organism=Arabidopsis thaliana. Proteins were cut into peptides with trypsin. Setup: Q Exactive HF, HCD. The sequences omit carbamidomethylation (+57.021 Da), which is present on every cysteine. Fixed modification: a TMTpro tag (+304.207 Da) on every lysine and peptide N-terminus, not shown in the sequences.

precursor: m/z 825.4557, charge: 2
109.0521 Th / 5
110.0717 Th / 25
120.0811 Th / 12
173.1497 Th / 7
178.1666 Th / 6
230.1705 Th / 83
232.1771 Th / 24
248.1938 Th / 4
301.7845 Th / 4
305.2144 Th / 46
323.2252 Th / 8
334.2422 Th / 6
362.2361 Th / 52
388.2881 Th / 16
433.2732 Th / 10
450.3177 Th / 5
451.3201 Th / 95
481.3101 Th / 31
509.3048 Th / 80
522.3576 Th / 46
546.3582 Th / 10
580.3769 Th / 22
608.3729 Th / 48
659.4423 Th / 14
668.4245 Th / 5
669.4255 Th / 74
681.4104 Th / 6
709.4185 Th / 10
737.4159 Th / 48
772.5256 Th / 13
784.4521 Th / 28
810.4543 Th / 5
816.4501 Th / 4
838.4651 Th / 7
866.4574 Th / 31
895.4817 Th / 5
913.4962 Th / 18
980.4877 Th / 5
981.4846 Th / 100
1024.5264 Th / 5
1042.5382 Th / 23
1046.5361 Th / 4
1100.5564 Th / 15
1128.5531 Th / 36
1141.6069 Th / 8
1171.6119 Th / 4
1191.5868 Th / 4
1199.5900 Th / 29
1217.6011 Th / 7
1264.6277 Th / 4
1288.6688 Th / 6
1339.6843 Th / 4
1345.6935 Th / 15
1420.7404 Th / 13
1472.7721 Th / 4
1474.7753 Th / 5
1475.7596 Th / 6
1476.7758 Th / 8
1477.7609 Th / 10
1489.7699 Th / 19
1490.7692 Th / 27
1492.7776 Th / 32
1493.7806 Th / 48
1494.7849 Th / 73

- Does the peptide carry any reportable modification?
  None.

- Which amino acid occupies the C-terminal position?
  K, lysine.

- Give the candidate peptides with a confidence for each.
  1) GFVEEDFAK	99%

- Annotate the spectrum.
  {"120.08": "F immonium", "305.21": "tag ion", "334.24": "a1+", "362.24": "b1+", "451.32": "y1+", "481.31": "a2+", "509.30": "b2+", "522.36": "y2+", "580.38": "a3+", "608.37": "b3+", "669.43": "y3+", "709.42": "a4+", "737.42": "b4+", "784.45": "y4+", "816.45": "precursor-H2O++", "838.47": "a5+", "866.46": "b5+", "895.48": "y5-H2O+", "913.50": "y5+", "981.48": "b6+", "1024.53": "y6-H2O+", "1042.54": "y6+", "1100.56": "a7+", "1128.55": "b7+", "1141.61": "y7+", "1199.59": "b8+", "1288.67": "y8+"}